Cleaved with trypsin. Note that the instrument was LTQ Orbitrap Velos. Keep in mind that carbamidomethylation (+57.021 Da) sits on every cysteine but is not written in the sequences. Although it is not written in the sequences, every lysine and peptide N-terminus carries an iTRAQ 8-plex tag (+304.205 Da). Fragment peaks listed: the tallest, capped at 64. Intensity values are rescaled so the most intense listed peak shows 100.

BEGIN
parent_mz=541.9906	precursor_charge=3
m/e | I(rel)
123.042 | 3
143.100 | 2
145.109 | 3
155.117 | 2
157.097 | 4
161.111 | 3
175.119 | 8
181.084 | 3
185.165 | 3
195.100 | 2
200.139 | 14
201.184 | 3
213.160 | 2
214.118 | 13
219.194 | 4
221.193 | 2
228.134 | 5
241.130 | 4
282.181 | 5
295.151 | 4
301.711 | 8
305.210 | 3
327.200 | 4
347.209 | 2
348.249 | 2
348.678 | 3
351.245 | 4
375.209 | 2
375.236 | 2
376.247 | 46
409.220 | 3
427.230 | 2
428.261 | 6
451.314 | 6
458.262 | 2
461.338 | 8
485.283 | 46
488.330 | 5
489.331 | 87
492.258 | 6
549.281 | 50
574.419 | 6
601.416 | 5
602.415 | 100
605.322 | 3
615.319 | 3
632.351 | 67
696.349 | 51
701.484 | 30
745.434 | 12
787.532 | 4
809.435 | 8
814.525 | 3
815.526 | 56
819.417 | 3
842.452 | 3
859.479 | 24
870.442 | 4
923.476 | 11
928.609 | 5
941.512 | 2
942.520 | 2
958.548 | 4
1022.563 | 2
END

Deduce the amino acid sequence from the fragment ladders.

Since the precursor at m/z 541.9906 has charge 3+, its neutral mass is 1622.950 Da.

The y ions, taken from the C-terminus, build up from water plus a proton (19.018):
y1 175.119: +156.101 = R
y? 492.258: +317.139 = a gap (could be M + W, in either order)
y? 549.281: +57.023 = G
y? 696.349: +147.068 = F
y? 809.435: +113.086 = L/I
y? 923.476: +114.041 = N
From the final y ion to the full peptide (MH+): 700.48 = residues not identified by this step

Start at 1.007 (a proton) and follow the b series from the N-terminus:
b1 376.247: +375.240 = A with the terminal +304.21
b2 489.331: +113.084 = L/I
b3 602.415: +113.084 = L/I
b4 701.484: +99.069 = V
b5 815.526: +114.042 = N
b6 928.609: +113.083 = L/I

Combined: ALLVNLFG{317.139}R. These steps give only the mass of each gap. Each L may be isoleucine.

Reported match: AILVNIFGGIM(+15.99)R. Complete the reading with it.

The gap of 317.139 is GIM(+15.99), calculated 317.141.
Its calculated mass is 1622.948 Da, and the precursor gives 1622.950.

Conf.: 99%
Annotation:
  175.12 y1+
  185.17 LV-CO internal
  200.14 NI-CO internal
  213.16 LV internal
  214.12 VN internal
  228.13 NI internal
  305.21 cleaved tag
  327.20 LVN internal
  348.25 a1+
  348.68 y6++
  376.25 b1+
  428.26 y4-CH4SO+
  461.34 a2+
  485.28 y5-CH4SO+
  489.33 b2+
  492.26 y4+
  549.28 y5+
  574.42 a3+
  602.42 b3+
  632.35 y6-CH4SO+
  696.35 y6+
  701.48 b4+
  745.43 y7-CH4SO+
  787.53 a5+
  809.44 y7+
  815.53 b5+
  859.48 y8-CH4SO+
  923.48 y8+
  928.61 b6+
  958.55 y9-CH4SO+